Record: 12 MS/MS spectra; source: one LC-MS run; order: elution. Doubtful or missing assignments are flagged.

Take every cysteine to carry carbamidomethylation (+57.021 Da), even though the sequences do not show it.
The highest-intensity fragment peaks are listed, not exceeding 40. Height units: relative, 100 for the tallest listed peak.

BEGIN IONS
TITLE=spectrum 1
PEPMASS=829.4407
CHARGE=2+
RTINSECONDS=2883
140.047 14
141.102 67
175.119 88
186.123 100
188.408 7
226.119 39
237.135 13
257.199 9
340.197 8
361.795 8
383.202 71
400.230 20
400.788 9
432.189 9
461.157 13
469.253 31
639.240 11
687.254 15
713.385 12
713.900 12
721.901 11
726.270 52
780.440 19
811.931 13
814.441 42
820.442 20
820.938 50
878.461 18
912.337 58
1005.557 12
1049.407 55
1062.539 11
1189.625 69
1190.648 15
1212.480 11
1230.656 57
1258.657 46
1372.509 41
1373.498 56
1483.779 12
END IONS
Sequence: GASPRPSPQPSPVPQR
How sure: 90%
Backbone bonds with an ion: 7 of 15; Measured neutral mass: 1656.867 Da
Ion assignments: 175.119 is y1, 226.119 is int PQ, 383.202 is y3-NH3, 400.230 is y3, 469.253 is b5, 713.385 is y13-NH3^2, 721.901 is y13^2, 780.440 is y7, 820.442 is prec-H2O^2, 820.938 is prec-NH3^2, 878.461 is b9, 1005.557 is y9, 1062.539 is b11, 1189.625 is y11, 1230.656 is a13, 1258.657 is b13, 1483.779 is b15

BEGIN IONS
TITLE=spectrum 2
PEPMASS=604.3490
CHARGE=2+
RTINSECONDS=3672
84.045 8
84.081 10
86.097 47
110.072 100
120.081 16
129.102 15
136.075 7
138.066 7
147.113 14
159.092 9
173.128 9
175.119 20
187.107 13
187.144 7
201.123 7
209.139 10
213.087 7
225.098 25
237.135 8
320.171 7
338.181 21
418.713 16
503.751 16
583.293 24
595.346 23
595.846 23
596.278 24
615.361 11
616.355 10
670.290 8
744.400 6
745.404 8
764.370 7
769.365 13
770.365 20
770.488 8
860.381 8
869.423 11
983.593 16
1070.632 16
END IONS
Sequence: HSNVVVNLIGR
How sure: 90%
Backbone bonds with an ion: 4 of 10; Measured neutral mass: 1206.683 Da
Ion assignments: 86.097 is imm. L/I, 110.072 is imm. H, 175.119 is y1, 225.098 is b2, 595.346 is prec-H2O^2, 595.846 is prec-H2O^2 13C, 770.488 is y7, 983.593 is y9, 1070.632 is y10

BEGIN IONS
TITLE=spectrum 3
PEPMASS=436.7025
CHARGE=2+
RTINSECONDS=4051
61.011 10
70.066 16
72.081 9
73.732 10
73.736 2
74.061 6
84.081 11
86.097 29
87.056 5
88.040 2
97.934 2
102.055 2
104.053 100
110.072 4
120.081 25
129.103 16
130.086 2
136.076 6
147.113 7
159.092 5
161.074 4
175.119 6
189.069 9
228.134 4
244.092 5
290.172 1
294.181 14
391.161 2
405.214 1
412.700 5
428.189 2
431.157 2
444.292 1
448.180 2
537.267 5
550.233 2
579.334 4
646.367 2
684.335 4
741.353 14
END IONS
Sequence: MGFNEFK
How sure: 99%
Backbone bonds with an ion: 5 of 6; Measured neutral mass: 871.390 Da
Ion assignments: 84.081 is imm. K-NH3, 87.056 is imm. N, 102.055 is imm. E, 104.053 is imm. M, 120.081 is imm. F, 129.103 is y1-H2O, 130.086 is y1-NH3, 147.113 is y1, 161.074 is a2, 189.069 is b2, 244.092 is int NE, 294.181 is y2, 391.161 is int FNE, 405.214 is y3-H2O, 428.189 is prec-NH3^2, 448.180 is int GFNE, 537.267 is y4, 684.335 is y5, 741.353 is y6

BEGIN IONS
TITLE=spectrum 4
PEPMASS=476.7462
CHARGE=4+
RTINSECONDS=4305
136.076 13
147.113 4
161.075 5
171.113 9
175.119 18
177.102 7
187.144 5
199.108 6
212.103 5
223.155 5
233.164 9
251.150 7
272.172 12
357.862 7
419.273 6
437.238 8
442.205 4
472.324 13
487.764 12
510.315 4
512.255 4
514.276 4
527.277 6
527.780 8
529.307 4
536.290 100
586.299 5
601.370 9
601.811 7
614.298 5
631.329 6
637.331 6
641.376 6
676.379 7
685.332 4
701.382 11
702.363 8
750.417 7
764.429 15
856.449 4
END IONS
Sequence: FLGAAGNAMPTSCVPVRR
How sure: 90%
Backbone bonds with an ion: 7 of 17; Measured neutral mass: 1902.956 Da
Ion assignments: 171.113 is int LG, 175.119 is y1, 199.108 is int PT, 233.164 is a2, 357.862 is y9^3, 437.238 is y7^2, 487.764 is y8^2, 510.315 is y4-NH3, 527.277 is y9-H2O^2, 527.780 is y9-NH3^2, 536.290 is y9^2, 586.299 is y17^3, 601.811 is y10^2, 614.298 is b7-NH3, 631.329 is b7, 637.331 is y11^2, 685.332 is b8-NH3, 702.363 is b8, 856.449 is y7-NH3

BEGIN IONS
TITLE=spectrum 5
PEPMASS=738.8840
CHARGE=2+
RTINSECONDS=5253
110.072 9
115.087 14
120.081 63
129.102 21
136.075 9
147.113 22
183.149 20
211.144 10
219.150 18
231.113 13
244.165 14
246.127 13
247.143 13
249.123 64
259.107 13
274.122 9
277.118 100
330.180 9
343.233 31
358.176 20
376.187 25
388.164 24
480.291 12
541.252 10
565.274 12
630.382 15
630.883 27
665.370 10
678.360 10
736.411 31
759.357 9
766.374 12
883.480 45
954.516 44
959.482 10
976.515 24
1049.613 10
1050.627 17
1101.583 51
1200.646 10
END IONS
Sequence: EFVFAFANAHPVK
How sure: 99%
Backbone bonds with an ion: 9 of 12; Measured neutral mass: 1475.753 Da
Ion assignments: 110.072 is imm. H, 120.081 is imm. F, 129.102 is y1-H2O, 147.113 is y1, 219.150 is int FV-CO, 247.143 is int FV, 249.123 is a2, 259.107 is b2-H2O, 277.118 is b2, 343.233 is y3, 358.176 is b3-H2O, 376.187 is b3, 480.291 is y4, 665.370 is y6, 736.411 is y7, 883.480 is y8, 954.516 is y9, 1101.583 is y10, 1200.646 is y11

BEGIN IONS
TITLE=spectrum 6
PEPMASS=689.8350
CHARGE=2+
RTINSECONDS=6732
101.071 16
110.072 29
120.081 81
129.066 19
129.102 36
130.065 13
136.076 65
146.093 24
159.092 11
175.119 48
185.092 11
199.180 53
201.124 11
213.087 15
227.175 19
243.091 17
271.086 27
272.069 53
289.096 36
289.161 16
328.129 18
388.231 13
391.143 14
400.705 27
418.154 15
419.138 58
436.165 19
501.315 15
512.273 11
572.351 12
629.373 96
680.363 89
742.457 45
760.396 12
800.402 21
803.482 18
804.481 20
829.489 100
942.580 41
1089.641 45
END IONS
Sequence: (pyro)-QDLNQWVTTYK
How sure: 60%
Measured neutral mass: 1377.655 Da
Ion assignments: 101.071 is imm. Q, 129.102 is y1-H2O, 136.076 is imm. Y, 159.092 is imm. W, 512.273 is y4

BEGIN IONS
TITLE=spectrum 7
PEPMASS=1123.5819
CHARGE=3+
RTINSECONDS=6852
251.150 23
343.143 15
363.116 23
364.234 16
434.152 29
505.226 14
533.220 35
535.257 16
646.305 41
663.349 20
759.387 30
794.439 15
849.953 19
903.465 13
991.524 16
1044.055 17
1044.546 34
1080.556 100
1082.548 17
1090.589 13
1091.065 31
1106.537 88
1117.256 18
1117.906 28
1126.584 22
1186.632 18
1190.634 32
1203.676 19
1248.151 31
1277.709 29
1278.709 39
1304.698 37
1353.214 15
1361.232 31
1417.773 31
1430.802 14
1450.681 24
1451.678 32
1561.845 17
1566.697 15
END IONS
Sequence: MACAVLLLDKAPTFHHM(ox)QVLVNTVKQEMK
How sure: 85%
Backbone bonds with an ion: 9 of 28; Measured neutral mass: 3367.724 Da
Ion assignments: 363.116 is b3, 434.152 is b4, 505.226 is a5, 533.220 is b5, 535.257 is y4, 646.305 is b6, 663.349 is y5, 759.387 is b7, 903.465 is b16^2, 1117.906 is prec-NH3^3, 1186.632 is b11, 1353.214 is y23-H2O^2

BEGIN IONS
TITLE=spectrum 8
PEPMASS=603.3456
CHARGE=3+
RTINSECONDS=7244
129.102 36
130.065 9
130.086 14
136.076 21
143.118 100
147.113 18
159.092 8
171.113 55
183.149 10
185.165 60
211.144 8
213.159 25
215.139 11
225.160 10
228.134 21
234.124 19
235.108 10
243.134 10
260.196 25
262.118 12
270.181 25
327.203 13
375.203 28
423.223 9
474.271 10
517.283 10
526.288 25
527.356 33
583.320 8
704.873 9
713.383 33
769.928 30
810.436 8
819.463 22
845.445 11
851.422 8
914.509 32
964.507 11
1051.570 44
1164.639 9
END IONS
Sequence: GLVINFIHSNWPGLLK
How sure: 99%
Backbone bonds with an ion: 8 of 15; Measured neutral mass: 1807.015 Da
Ion assignments: 129.102 is y1-H2O, 130.086 is y1-NH3, 143.118 is a2, 147.113 is y1, 159.092 is imm. W, 171.113 is b2, 185.165 is int LV-CO, 213.159 is int LV, 228.134 is int IN, 234.124 is int NF-CO, 260.196 is y2, 262.118 is int NF, 270.181 is b3, 327.203 is int VIN, 375.203 is int INF, 474.271 is int VINF, 517.283 is y9-H2O^2, 526.288 is y9^2, 527.356 is y5, 704.873 is y12-NH3^2, 713.383 is y12^2, 769.928 is y13^2, 819.463 is y14^2, 914.509 is y8, 1051.570 is y9

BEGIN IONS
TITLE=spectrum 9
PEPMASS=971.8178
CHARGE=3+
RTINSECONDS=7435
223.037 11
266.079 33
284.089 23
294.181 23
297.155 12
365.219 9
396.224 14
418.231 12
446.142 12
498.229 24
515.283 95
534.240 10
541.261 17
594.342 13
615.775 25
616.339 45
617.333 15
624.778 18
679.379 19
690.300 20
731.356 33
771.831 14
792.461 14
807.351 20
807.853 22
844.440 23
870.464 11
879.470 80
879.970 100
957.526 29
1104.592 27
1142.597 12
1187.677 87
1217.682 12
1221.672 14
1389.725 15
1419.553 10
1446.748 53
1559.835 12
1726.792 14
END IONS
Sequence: RPEDPPEYTYMYAIPGAAVIGGYALAK
How sure: 90%
Backbone bonds with an ion: 8 of 26; Measured neutral mass: 2912.432 Da
Ion assignments: 297.155 is int PGAA, 396.224 is int PGAAV, 498.229 is b4, 534.240 is b9-H2O^2, 594.342 is y13^2, 615.775 is b10-H2O^2, 624.778 is b10^2, 679.379 is y7, 690.300 is b11^2, 771.831 is b12^2, 792.461 is y8, 807.351 is b13^2, 807.853 is b13^2 13C, 1187.677 is y13

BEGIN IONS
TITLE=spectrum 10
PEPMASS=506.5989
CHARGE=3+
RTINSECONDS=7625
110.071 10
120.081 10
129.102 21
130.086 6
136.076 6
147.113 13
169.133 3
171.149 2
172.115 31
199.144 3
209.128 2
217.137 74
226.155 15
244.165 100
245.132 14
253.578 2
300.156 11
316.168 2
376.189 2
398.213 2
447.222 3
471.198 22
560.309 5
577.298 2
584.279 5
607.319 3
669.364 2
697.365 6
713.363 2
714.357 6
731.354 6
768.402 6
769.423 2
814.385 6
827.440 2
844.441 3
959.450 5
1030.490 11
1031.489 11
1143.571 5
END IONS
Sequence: MLADLFLHAFDPK
How sure: 99%
Backbone bonds with an ion: 7 of 12; Measured neutral mass: 1516.775 Da
Ion assignments: 110.071 is imm. H, 120.081 is imm. F, 129.102 is y1-H2O, 130.086 is y1-NH3, 147.113 is y1, 217.137 is a2, 226.155 is y2-H2O, 244.165 is y2, 245.132 is b2, 300.156 is int LAD, 316.168 is b3, 376.189 is int DLF, 447.222 is int ADLF, 471.198 is int HAFD, 577.298 is y5, 714.357 is y6, 827.440 is y7

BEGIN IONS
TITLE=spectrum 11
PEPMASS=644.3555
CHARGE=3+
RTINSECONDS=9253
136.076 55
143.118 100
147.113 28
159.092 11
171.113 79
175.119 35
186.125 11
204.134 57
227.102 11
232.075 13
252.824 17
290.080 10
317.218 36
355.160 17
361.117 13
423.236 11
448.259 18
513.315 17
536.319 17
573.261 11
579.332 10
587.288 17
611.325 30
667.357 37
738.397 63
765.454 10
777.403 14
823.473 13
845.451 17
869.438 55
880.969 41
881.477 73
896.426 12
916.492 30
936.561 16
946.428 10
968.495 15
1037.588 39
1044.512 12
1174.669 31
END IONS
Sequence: VAACELLHTLVLYMLGK
How sure: 99%
Backbone bonds with an ion: 13 of 16; Measured neutral mass: 1930.045 Da
Ion assignments: 136.076 is imm. Y, 143.118 is a2, 147.113 is y1, 171.113 is b2, 186.125 is y2-H2O, 204.134 is y2, 232.075 is int AC, 290.080 is int CE, 317.218 is y3, 361.117 is int ACE, 448.259 is y4, 579.332 is y10-NH3^2, 611.325 is y5, 765.454 is y13^2, 823.473 is y7, 845.451 is y14^2, 880.969 is y15^2, 881.477 is y15^2 13C, 916.492 is y16^2, 936.561 is y8, 1037.588 is y9, 1174.669 is y10

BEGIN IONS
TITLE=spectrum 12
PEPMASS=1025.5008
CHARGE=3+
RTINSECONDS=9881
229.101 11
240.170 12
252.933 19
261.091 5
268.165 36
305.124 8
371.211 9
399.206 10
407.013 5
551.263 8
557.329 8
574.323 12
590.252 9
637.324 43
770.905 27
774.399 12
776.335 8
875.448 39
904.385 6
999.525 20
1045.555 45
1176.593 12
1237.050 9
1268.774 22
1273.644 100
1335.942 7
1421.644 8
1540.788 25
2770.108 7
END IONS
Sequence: MEDTLWQGLTDMLPGLPMGITAENLAEK
How sure: 90%
Backbone bonds with an ion: 11 of 27; Measured neutral mass: 3073.481 Da
Ion assignments: 229.101 is int PM, 261.091 is b2, 268.165 is int LPG, 399.206 is int MLPG, 574.323 is y5, 590.252 is b5, 637.324 is y12^2, 770.905 is y15^2, 774.399 is y7, 776.335 is b6, 875.448 is y8, 904.385 is b7, 1045.555 is y10, 1176.593 is y11, 1273.644 is y12, 1540.788 is y15

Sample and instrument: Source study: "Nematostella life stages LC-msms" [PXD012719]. Sampled organism(s): Nematostella vectensis. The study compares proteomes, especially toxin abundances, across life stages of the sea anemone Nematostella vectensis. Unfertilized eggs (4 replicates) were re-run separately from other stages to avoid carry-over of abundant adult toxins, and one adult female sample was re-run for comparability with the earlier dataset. For digestion, trypsin was used. Instrument used: Q Exactive. Fragmentation used: HCD.